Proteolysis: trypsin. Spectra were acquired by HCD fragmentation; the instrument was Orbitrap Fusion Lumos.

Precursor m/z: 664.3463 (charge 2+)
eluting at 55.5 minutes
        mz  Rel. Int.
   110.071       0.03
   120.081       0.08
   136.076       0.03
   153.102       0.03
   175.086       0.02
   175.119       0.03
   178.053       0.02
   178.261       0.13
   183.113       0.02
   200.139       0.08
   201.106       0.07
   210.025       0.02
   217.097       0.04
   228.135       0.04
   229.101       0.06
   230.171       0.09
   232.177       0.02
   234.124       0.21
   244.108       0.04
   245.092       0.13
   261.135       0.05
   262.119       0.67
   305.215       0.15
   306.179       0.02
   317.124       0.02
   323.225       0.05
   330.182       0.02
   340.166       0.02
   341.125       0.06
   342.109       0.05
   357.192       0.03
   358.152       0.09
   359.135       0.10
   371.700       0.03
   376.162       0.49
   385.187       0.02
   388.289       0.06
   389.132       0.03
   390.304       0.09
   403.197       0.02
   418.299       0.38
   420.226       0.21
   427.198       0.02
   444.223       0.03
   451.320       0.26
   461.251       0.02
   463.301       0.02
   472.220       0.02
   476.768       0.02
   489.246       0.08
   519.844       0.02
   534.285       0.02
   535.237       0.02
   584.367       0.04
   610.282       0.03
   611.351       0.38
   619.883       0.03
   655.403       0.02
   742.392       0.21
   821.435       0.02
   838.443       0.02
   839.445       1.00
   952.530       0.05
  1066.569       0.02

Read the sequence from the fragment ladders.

The neutral mass of the precursor (m/z 664.3463, 2+) is 1326.678 Da.

y fragments, read from the C-terminus, starting with one water and one proton (19.018):
y1 451.320: +432.302 = K(+304.21)
y2 611.351: +160.031 = C(+57.02)
y3 742.392: +131.041 = M
y4 839.445: +97.053 = P
y5 952.530: +113.085 = L/I
y6 1066.569: +114.039 = N
Delta mass, final y ion to intact peptide (MH+): 261.12 = a gap that may be F + N (this step gives no order)

b series read N-terminus first; origin at a proton (1.007):
b2 262.119: +261.112 = a gap that may be F + N (this step gives no order)
b3 376.162: +114.043 = N
b4 489.246: +113.084 = L/I

These steps get as far as <gap 261.112>NLPMC(+57.02)K(+304.21), leaving the gaps open. Any L could be I.

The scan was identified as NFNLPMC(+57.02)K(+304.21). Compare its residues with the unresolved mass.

Gap 261.112 -> NF (261.111)
Total: 1326.675 Da calculated, 1326.678 Da from the precursor.

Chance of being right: 0.99
Annotated peaks:
- 120.081: immonium F
- 200.139: NL-CO internal
- 201.106: PM-CO internal
- 228.135: NL internal
- 229.101: PM internal
- 234.124: a2
- 244.108: b2-H2O
- 245.092: b2-NH3
- 262.119: b2
- 305.215: cleaved tag
- 358.152: b3-H2O
- 359.135: b3-NH3
- 376.162: b3
- 389.132: PMC(+57.02) internal
- 420.226: y4^2+
- 451.320: y1
- 461.251: a4
- 472.220: b4-NH3
- 476.768: y5^2+
- 489.246: b4
- 611.351: y2
- 742.392: y3
- 821.435: y4-H2O
- 839.445: y4
- 952.530: y5
- 1066.569: y6